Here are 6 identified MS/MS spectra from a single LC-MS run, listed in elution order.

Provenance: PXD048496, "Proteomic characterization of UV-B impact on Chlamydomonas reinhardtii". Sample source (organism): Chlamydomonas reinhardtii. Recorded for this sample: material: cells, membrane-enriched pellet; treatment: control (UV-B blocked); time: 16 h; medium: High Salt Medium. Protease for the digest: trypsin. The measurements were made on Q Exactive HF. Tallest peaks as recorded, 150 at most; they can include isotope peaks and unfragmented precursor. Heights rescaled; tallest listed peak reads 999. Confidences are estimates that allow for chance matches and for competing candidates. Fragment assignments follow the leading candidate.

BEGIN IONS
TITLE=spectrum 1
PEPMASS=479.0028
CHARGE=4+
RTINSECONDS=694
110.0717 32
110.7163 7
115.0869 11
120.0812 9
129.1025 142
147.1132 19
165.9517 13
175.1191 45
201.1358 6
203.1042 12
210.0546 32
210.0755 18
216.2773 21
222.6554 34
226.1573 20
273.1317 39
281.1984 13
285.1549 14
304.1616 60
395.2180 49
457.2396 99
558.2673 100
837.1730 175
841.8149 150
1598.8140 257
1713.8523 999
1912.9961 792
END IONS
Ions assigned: 175.1191 y1+ +R, 304.1616 y2+ +E, 395.2180 y6++, 1598.8140 y14+, 1713.8523 y15+ +D, 1912.9961 parent+
Candidates, best first:
1. AKDGRPVAEAELSREER 90%
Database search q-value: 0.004

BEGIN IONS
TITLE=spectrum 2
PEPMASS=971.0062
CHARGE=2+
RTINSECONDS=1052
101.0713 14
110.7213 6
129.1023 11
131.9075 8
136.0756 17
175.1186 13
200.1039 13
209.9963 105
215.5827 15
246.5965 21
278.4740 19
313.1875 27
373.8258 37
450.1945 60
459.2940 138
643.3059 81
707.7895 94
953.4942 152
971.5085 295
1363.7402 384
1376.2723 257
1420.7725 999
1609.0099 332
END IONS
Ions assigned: 459.2940 y4+, 953.4942 y8+, 1363.7402 y12+, 1420.7725 y13+ +G, 450.1945 b4+, 129.1023 y1-H2O+, 101.0713 imm. Q, 136.0756 imm. Y
Candidates, best first:
1. YSQAAGPSLIHEVEPSKK 90%
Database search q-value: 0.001

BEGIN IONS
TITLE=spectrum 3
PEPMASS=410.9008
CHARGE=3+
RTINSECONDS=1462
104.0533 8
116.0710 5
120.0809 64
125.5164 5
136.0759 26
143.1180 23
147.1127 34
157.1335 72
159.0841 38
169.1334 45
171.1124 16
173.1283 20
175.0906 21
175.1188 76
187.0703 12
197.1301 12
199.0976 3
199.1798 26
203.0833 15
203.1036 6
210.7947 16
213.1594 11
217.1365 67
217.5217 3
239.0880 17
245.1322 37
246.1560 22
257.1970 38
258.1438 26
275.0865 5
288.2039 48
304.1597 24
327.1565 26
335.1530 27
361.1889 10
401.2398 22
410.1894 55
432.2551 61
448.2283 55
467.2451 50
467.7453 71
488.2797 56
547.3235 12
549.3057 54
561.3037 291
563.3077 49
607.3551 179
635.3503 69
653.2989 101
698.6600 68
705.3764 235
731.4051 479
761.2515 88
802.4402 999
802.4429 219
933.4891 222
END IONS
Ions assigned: 175.1188 y1+ +R, 304.1597 y2+ +E, 432.2551 y3+ +K, 561.3037 y4+ +E, 731.4051 y6+ +GL, 802.4429 y7+ +A, 933.4891 y8+ +M, 467.2451 y8++, 157.1335 a2+, 104.0533 imm. M
Candidates, best first:
1. ALIMAGLEKER 99%
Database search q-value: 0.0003

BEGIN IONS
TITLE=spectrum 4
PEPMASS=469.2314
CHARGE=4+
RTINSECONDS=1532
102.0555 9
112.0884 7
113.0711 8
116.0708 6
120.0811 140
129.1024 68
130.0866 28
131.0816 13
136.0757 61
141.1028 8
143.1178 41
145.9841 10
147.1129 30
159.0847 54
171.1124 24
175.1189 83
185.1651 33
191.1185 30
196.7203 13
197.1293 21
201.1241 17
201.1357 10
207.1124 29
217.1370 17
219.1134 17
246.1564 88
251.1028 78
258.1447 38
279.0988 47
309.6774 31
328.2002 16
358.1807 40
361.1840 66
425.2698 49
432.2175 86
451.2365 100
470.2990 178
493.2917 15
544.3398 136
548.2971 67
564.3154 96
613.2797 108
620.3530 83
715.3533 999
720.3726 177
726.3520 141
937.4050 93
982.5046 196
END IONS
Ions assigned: 175.1189 y1+ +R, 246.1564 y2+ +A, 361.1840 y3+ +D, 726.3520 y6+ +LHD, 982.5046 y8+ +KQ, 548.2971 y9++ +L, 131.0816 a2+, 102.0555 imm. E, 112.0884 imm. R-NH3, 120.0811 imm. F
Candidates, best first:
1. ASFADSEALKQLHDDAR 90%
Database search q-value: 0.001

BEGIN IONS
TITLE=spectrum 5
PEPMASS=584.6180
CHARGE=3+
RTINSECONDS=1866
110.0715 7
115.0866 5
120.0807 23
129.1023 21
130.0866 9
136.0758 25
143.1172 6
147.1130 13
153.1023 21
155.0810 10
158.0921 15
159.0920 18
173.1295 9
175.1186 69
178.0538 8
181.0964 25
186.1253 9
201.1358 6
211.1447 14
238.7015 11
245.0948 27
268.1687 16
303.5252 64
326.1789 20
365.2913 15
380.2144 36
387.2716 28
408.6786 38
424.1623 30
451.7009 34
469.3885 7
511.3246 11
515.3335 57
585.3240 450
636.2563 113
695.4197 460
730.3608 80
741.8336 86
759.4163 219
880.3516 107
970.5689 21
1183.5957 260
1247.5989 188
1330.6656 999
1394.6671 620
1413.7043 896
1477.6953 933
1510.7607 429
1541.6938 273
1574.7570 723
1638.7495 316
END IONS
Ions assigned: 175.1186 y1+ +R, 387.2716 y3+ +VL, 515.3335 y4+ +Q, 759.4163 y6+ +PM(ox), 380.2144 y6++, 1247.5989 y10+, 1394.6671 y11+ +F, 1541.6938 y12+ +M(ox), 1638.7495 y13+ +P, 211.1447 b2+ +LP, 158.0921 y1-NH3+, 695.4197 y6-CH4SO+, 1183.5957 y10-CH4SO+, 1330.6656 y11-CH4SO+, 1477.6953 y12-CH4SO+, 1574.7570 y13-CH4SO+, 120.0807 imm. F
Candidates, best first:
1. LPM(ox)FGC(cam)RDPM(ox)QVLR 99%
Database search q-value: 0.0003

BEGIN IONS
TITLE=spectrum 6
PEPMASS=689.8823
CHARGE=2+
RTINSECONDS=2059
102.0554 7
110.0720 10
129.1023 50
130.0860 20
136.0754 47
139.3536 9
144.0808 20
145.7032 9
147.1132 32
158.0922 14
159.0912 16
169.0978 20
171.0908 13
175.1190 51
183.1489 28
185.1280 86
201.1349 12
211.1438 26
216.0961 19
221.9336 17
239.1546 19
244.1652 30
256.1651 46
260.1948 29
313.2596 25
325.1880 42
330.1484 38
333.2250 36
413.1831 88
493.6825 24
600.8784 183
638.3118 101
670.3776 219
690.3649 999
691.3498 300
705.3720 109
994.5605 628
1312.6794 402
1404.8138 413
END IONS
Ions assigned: 147.1132 y1+ +K, 244.1652 y2+ +P, 670.3776 y6+, 994.5605 y9+ +PLN, 185.1280 b2+ +IA, 256.1651 b3+ +A, 129.1023 y1-H2O+, 130.0860 y1-NH3+, 325.1880 internal-PLN, 638.3118 internal-PLNPSE, 102.0554 imm. E
Candidates, best first:
1. IAAEPLNPSELPK 99%
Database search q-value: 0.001